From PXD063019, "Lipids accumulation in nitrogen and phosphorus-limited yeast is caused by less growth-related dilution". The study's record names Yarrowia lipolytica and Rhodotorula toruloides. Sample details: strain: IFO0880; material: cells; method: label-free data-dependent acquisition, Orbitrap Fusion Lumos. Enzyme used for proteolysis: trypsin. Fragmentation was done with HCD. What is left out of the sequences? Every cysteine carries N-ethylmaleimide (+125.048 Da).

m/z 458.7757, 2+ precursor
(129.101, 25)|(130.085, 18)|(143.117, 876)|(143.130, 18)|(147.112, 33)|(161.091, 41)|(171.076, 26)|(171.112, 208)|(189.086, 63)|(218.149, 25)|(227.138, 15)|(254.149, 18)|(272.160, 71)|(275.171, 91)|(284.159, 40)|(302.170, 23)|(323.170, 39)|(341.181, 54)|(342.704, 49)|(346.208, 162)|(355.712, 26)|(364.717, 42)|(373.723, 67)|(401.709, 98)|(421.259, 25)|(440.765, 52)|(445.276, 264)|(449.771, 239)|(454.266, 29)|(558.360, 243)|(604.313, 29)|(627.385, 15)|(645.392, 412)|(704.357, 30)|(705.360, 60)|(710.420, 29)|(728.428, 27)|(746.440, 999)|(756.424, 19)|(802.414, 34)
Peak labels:
* 147.11 = y1+
* 218.15 = y2+
* 275.17 = y3+
* 346.21 = y4+
* 445.28 = y5+
* 558.36 = y6+
* 645.39 = y7+
* 746.44 = y8+
* 373.72 = y8++
* 171.11 = b2+
* 272.16 = b3+
* 129.10 = y1-H2O+
* 130.09 = y1-NH3+
* 627.39 = y7-H2O+
* 728.43 = y8-H2O+
* 364.72 = y8-H2O++
* 421.26 = y9-H2O++
* 254.15 = b3-H2O+
* 341.18 = b4-H2O+
* 454.27 = b5-H2O+
* 143.12 = a2+
* 449.77 = precursor-H2O++
* 161.09 = internal-TS-CO
* 171.08 = internal-TS-H2O
* 189.09 = internal-TS
* 284.16 = internal-ITS-H2O
* 302.17 = internal-ITS
Hits:
  GITSIVAGAK - near certain
Modified residues: none
Chemical formula: C40H73N11O13
Calculated monoisotopic mass: 915.5389 Da
Backbone bonds with an ion: 8 of 9
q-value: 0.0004
Stretches of unproven order: G1-I2